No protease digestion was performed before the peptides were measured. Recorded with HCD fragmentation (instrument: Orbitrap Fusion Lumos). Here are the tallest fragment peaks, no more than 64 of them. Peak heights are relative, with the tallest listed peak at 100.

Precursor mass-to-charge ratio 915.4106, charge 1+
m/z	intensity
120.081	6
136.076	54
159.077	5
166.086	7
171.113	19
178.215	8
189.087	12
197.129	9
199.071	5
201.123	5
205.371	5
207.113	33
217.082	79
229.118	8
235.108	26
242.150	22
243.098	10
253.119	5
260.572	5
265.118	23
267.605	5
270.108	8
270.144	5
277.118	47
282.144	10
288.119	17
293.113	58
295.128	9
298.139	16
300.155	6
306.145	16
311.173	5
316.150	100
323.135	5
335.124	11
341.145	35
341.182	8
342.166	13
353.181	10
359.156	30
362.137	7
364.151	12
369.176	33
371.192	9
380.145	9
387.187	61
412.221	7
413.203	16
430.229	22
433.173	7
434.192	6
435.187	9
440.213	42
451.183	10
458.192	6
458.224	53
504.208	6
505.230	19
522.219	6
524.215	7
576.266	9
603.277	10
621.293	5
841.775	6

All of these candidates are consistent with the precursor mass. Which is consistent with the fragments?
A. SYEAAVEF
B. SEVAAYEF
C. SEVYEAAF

B, namely SEVAAYEF.

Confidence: 99%
Matched peaks: 316.150 [b3+]; 217.082 [b2+]; 387.187 [b4+]; 293.113 [int YE]; 136.076 [imm. Y]; 458.224 [b5+]; 277.118 [y2-H2O+]; 440.213 [b5-H2O+]; 207.113 [int AY-CO]; 369.176 [b4-H2O+]; 235.108 [int AY]; 265.118 [int YE-CO]; 430.229 [a5+]; 242.150 [int VAA]; 171.113 [int VA]; 306.145 [int AAY]; 364.151 [int AYE]; 189.087 [a2+]; 282.144 [int EVA-H2O]; 603.277 [b6-H2O+]; 371.192 [int EVAA]; 435.187 [int AAYE]; 295.128 [y2+]; 229.118 [int EV]; 166.086 [y1+]; 458.192 [y3+]; 300.155 [int EVA]; 120.081 [imm. F]; 621.293 [b6+]; 201.123 [int EV-CO]